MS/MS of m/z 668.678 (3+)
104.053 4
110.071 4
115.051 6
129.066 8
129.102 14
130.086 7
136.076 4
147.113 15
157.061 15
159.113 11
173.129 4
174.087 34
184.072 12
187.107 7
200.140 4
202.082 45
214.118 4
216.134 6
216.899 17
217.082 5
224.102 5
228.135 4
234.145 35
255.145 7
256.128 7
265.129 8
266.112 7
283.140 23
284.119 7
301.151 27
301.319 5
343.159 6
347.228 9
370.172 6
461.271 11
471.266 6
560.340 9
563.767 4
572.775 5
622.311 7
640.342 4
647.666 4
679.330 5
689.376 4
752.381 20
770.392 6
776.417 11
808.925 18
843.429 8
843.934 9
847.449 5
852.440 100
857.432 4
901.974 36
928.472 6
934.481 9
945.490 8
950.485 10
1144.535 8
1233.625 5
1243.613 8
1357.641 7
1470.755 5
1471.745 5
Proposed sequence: NSVSINRPAMSASEVNISK, 0.99
PTMs: none | Theoretical neutral mass: 2003.0106 Da | Intensity explained: 73% | Bonds covered: 14 of 18 | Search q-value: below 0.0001 | Protein match: Triacylglycerol hydrolase DDHD2 (Ddhd2, Q80Y98) | Location: 446-464 | Species: Mus musculus | Measured neutral mass: 2003.012 Da
Explained peaks: 852.440: y16^2, 202.082: b2, 901.974: y17^2, 234.145: y2, 174.087: a2, 301.151: b3, 283.140: b3-H2O, 752.381: y14^2, 808.925: y15^2, 147.113: y1, 129.102: y1-H2O, 184.072: b2-H2O, 461.271: y4, 159.113: int SV-CO, 776.417: y7, 934.481: y9, 560.340: y5, 347.228: y3, 843.934: y16-NH3^2, 945.490: y18^2, 843.429: y16-H2O^2, 130.086: y1-NH3, 187.107: int SV, 370.172: b4-H2O, 216.134: y2-H2O, 471.266: int SINR, 343.159: int EVN, 217.082: int SE, 847.449: y8, 228.135: int IN, 214.118: int VN, 104.053: imm. M, 200.140: int IN-CO, 689.376: y6

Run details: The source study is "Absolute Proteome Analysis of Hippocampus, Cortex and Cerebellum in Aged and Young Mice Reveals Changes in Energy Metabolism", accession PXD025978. Material from Mus musculus was analysed. Sample conditions: strain: C57BL/10J; extract: SDS lysate, MED FASP LysC and trypsin digest. Peptides were generated by digestion with trypsin. Which instrument and fragmentation? Q Exactive HF and HCD.